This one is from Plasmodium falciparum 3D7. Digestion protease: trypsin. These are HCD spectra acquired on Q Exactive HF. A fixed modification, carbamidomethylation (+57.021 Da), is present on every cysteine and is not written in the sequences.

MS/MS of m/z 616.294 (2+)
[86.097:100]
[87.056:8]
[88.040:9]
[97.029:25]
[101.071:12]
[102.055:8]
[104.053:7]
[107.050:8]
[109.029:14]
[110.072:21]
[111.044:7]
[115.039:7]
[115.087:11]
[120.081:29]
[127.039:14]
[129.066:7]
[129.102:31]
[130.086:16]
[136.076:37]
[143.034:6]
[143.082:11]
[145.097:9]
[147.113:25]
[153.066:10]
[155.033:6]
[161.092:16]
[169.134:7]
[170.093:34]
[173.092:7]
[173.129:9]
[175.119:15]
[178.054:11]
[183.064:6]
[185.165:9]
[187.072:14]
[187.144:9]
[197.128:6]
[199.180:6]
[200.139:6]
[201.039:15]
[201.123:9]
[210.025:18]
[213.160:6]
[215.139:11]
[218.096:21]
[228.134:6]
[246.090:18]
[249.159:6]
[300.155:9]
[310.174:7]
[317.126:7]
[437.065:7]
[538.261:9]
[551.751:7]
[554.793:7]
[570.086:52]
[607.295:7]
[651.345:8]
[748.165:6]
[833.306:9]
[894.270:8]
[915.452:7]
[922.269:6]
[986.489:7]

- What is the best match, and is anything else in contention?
  NMATYLNNYK [99%]

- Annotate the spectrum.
  imm(L/I) at 86.097 | imm(Y) at 136.076 | y1-H2O at 129.102 | y1 at 147.113 | a2 at 218.096 | b2 at 246.090 | y1-NH3 at 130.086 | y4 at 538.261 | y5 at 651.345 | a1 at 87.056 | imm(M) at 104.053 | y8 at 986.489 | parent-H2O²⁺ at 607.295 | y2 at 310.174 | b3 at 317.126 | y7 at 915.452